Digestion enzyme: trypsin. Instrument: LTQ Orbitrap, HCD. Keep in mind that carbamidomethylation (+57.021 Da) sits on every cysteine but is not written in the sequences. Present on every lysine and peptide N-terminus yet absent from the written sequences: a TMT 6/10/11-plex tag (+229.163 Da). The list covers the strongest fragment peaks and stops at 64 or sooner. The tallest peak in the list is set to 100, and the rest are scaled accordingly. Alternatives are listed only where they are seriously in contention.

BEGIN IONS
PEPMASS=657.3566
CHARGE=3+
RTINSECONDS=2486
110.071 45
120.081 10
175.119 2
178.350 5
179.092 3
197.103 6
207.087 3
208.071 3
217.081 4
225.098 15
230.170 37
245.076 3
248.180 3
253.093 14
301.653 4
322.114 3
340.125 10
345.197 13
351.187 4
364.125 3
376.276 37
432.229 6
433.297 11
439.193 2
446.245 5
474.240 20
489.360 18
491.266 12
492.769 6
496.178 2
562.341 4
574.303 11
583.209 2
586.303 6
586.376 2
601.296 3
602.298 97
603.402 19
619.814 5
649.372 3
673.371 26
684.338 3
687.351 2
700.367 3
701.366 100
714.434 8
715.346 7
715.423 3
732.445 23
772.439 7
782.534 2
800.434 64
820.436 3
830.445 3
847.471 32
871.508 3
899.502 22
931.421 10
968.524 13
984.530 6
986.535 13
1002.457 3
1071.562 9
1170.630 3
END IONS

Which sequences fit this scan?
DEQVVVSHDENLK [99%]

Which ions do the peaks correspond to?
110.071 is imm. H | 197.103 is internal SH-CO | 207.087 is internal SH-H2O | 217.081 is internal DE-CO | 225.098 is internal SH | 230.170 is tag ion | 245.076 is internal DE | 253.093 is internal HD | 322.114 is internal SHD-H2O | 340.125 is internal SHD | 345.197 is b1+ | 376.276 is y1+ | 439.193 is internal VSHD | 446.245 is a2+ | 474.240 is b2+ | 489.360 is y2+ | 492.769 is y6++ | 496.178 is internal HDEN | 574.303 is a3+ | 586.376 is y3-NH3+ | 602.298 is b3+ | 603.402 is y3+ | 619.814 is b9++ | 673.371 is a4+ | 684.338 is b10++ | 701.366 is b4+ | 714.434 is y4-H2O+ | 715.423 is y4-NH3+ | 732.445 is y4+ | 772.439 is a5+ | 800.434 is b5+ | 830.445 is y5-NH3+ | 847.471 is y5+ | 871.508 is a6+ | 899.502 is b6+ | 968.524 is b7-H2O+ | 984.530 is y6+ | 986.535 is b7+ | 1071.562 is y7+ | 1170.630 is y8+

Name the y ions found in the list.
y1, y2, y3, y4, y5, y6, y7 and y8.

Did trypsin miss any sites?
No, none.